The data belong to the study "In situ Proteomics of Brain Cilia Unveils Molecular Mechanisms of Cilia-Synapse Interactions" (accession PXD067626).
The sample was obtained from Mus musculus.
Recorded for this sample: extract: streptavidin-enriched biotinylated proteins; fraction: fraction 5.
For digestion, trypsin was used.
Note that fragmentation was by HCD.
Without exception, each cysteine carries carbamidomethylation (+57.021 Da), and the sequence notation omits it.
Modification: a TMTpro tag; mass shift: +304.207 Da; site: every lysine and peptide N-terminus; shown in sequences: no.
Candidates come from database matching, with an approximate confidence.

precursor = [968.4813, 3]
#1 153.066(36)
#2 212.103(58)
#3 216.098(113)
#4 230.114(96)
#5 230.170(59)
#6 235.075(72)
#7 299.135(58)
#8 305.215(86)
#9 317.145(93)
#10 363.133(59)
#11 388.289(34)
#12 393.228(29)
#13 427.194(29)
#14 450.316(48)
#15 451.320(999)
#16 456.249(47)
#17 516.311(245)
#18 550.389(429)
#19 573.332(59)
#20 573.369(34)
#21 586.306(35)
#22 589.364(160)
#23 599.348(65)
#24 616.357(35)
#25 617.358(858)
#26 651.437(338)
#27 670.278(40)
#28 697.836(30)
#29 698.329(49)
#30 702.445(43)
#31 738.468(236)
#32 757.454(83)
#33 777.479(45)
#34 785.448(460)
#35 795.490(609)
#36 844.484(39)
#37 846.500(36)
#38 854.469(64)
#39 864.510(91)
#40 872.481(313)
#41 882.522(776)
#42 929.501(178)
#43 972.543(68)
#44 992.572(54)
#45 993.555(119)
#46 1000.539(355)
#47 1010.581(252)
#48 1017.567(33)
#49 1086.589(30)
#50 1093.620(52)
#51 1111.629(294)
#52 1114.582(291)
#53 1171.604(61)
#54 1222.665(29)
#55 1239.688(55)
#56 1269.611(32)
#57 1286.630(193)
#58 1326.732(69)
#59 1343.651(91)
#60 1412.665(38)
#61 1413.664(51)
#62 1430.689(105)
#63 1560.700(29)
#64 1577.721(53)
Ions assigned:
mz,ion
451.320,y1
550.389,y2
651.437,y3
738.468,y4
795.490,y5
882.522,y6
1010.581,y7
1111.629,y8
1239.688,y9
516.311,b2
617.358,b3
785.448,b5
872.481,b6
929.501,b7
1000.539,b8
1114.582,b9
1171.604,b10
1286.630,b11
1343.651,b12
1430.689,b13
1577.721,b14
777.479,y5-H2O
864.510,y6-H2O
992.572,y7-H2O
993.555,y7-NH3
1093.620,y8-H2O
1222.665,y9-NH3
599.348,b3-H2O
854.469,b6-H2O
1269.611,b11-NH3
1412.665,b13-H2O
1413.664,b13-NH3
1560.700,b14-NH3
589.364,a3
757.454,a5
844.484,a6
972.543,a8
1086.589,a9
212.103,QT-H2O internal
216.098,NT internal
230.114,QT internal
235.075,SM[Oxidation] internal
299.135,SQT-H2O internal
317.145,SQT internal
363.133,M[Oxidation]SQ internal
305.215,tag ion
Ranked matches:
1. PNTPASGANGDGSM[Oxidation]SQTQSGSTVK (confident, 99%)
Modifications: oxidation on M14
Chemical formula: C105[13C]14H197N31[15N]4O46S
Calculated mass: 2902.4224 Da
Intensity explained: 92%
Protein's organism: Achromobacter lyticus
Precursor neutral mass: 2902.422 Da
Termini: one end was not made by the enzyme